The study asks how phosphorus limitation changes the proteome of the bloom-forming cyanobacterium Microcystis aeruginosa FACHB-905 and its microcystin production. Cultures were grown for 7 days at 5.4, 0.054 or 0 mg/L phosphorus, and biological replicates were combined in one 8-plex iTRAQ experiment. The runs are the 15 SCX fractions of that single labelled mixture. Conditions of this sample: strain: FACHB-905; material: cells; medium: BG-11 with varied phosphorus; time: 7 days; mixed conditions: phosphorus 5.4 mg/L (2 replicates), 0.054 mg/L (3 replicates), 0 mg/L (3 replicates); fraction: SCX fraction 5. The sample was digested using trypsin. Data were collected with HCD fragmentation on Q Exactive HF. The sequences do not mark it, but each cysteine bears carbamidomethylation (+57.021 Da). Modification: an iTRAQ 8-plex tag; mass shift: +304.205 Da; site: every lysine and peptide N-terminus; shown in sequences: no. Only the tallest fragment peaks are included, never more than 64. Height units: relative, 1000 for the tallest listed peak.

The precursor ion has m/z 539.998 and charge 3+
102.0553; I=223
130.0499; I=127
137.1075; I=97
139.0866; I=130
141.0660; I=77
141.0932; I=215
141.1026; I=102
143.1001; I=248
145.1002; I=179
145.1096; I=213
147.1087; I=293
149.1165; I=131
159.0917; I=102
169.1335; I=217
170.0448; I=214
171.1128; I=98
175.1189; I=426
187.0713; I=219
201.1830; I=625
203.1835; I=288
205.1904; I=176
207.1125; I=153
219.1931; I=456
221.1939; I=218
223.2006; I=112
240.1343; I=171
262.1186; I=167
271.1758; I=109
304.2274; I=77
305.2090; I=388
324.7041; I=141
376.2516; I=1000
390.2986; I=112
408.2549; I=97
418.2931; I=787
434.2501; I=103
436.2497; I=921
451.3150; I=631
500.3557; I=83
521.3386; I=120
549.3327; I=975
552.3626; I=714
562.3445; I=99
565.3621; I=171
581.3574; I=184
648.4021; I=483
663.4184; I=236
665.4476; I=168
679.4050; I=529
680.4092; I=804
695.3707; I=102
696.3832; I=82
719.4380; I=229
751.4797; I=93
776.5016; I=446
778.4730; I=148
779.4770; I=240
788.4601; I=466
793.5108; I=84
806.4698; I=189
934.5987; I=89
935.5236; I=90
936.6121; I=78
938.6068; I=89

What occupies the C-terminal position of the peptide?
Lysine [K].

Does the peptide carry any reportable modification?
The answer is no.

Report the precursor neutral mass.
The m/z less the proton mass (1.00728), all multiplied by 3, is 1616.972 Da.

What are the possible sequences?
MIVASFLTK
Conf.: 99%

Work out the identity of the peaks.
cleaved tag = 305.2090 | a1 = 408.2549 | b1 = 436.2497 | y1 = 451.3150 | a2 = 521.3386 | b2 = 549.3327 | y2 = 552.3626 | b3 = 648.4021 | y3 = 665.4476 | b4 = 719.4380 | a5 = 778.4730 | b5-H2O = 788.4601 | b5 = 806.4698 | b6-H2O = 935.5236

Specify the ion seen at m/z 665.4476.
The annotation at m/z 665.4476 is y3, which stands for the last 3 residues (LTK), charge 1+.